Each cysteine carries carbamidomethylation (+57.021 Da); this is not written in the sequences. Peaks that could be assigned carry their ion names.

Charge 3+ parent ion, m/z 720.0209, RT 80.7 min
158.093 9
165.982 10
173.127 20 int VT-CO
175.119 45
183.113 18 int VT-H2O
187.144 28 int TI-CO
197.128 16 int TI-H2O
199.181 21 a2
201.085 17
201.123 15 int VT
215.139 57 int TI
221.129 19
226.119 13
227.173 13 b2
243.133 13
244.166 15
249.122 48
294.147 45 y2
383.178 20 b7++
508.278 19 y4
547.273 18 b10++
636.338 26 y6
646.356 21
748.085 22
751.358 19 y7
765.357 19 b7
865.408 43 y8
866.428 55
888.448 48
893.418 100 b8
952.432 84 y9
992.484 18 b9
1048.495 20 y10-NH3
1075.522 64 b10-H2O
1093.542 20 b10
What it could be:
1. LIHDDNGQVTISNDGATIM(+15.99)K (0.99)
Monoisotopic mass: 2157.0372 Da
Error: +1.7 ppm
Intensity explained: 68%
Backbone bonds with an ion: 11 of 19
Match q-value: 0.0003
Precursor neutral mass: 2157.041 Da
Stretches of unproven order: H3-G7, G15-A16, T17-I18, M19-K20

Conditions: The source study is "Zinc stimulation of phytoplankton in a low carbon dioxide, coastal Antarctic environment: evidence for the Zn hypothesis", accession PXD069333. Shipboard incubation experiments with natural coastal Antarctic phytoplankton communities tested whether zinc, iron and vitamin B12 limit growth. Seawater was amended with iron, zinc, B12, combinations, or the iron chelator desferrioxamine B, and the biomass was analysed by metaproteomics to detect zinc and iron stress proteins. The sample: organism: marine phytoplankton community (marine metagenome); material: seawater particulate biomass on GFF filter; setting: coastal Antarctic surface ocean, shipboard incubation; treatment: unamended control. Proteolysis: trypsin. Acquired on Orbitrap Fusion.